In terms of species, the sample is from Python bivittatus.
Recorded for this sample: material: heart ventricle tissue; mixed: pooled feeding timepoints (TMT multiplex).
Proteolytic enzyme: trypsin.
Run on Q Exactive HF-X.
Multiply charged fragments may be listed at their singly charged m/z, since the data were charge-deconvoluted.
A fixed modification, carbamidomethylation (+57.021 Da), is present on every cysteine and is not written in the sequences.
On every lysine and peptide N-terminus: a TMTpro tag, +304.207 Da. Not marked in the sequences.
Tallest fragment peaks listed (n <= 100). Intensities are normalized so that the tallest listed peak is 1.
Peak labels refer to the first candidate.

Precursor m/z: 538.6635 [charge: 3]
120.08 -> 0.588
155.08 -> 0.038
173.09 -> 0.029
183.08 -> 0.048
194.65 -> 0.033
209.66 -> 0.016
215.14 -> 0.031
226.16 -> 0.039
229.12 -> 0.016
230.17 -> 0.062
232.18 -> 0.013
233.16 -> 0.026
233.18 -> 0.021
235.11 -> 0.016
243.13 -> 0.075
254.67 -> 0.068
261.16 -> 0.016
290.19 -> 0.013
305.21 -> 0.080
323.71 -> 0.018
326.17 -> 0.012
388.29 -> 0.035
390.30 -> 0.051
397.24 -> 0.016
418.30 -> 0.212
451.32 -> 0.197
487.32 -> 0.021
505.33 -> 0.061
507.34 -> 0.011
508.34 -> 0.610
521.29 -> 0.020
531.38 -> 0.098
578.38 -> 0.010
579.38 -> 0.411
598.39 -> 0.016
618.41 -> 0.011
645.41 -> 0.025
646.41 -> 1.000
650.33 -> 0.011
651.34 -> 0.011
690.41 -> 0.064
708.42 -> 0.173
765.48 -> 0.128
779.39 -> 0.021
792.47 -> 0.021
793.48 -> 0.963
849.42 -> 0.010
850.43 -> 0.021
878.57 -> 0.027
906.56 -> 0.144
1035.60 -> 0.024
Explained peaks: [(120.08, "immonium F"), (215.14, "int LE-CO"), (226.16, "y1^2+"), (229.12, "int ID"), (233.16, "int FL-CO"), (243.13, "int LE"), (254.67, "y2^2+"), (261.16, "int FL"), (290.19, "y3^2+"), (305.21, "intact tag"), (390.30, "a1"), (418.30, "b1"), (451.32, "y1"), (508.34, "y2"), (531.38, "b2"), (579.38, "y3"), (618.41, "a3"), (646.41, "b3"), (690.41, "y4-H2O"), (708.42, "y4"), (765.48, "a4"), (793.48, "b4"), (878.57, "a5"), (906.56, "b5"), (1035.60, "b6")]
Top candidate: LIDFLEAGK
Certainty: near certain, 99%
Chemical formula: C63[13C]14H126N12[15N]4O20
Precursor error: +0.1 ppm
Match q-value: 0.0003
Neutral mass: 1612.969 Da
Residues the ladder does not order: none